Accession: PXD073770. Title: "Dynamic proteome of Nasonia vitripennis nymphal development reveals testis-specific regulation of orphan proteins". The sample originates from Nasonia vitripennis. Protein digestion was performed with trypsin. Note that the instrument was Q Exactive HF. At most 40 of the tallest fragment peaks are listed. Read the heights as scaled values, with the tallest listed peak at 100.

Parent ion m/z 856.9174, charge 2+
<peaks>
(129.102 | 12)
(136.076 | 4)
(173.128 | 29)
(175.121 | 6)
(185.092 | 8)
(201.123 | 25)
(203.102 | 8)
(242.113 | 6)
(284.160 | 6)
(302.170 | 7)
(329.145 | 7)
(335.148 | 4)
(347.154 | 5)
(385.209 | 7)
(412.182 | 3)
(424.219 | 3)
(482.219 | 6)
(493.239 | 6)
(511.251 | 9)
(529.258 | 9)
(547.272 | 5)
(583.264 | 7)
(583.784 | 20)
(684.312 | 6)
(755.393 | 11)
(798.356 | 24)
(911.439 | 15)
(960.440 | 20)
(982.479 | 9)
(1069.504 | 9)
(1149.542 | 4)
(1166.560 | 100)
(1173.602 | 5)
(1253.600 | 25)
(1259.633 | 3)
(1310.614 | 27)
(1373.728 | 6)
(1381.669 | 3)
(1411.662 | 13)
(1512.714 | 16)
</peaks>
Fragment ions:
| m/z | ion |
|---|---|
| 173.13 | a2 |
| 175.12 | y1 |
| 185.09 | SP internal |
| 201.12 | b2 |
| 203.10 | TT internal |
| 242.11 | GSP internal |
| 284.16 | b3-H2O |
| 302.17 | b3 |
| 329.15 | GSPS internal |
| 335.15 | y2 |
| 347.15 | TTGS internal |
| 385.21 | b4-H2O |
| 482.22 | y3 |
| 529.26 | b6-H2O |
| 547.27 | b6 |
| 583.26 | y4 |
| 583.78 | y10++ |
| 684.31 | y5 |
| 798.36 | y6 |
| 911.44 | y7 |
| 982.48 | y8 |
| 1069.50 | y9 |
| 1149.54 | y10-NH3 |
| 1166.56 | y10 |
| 1253.60 | y11 |
| 1310.61 | y12 |
| 1411.66 | y13 |
| 1512.71 | y14 |
Proposed peptide: TVTTGSPSAINTTFC(cam)R (confident, 99%)
Mods: carbamidomethylation on C15
Mass error: +0.2 ppm
Bond coverage: 14 of 15
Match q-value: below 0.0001
Order not fixed by the main ion series: T1-V2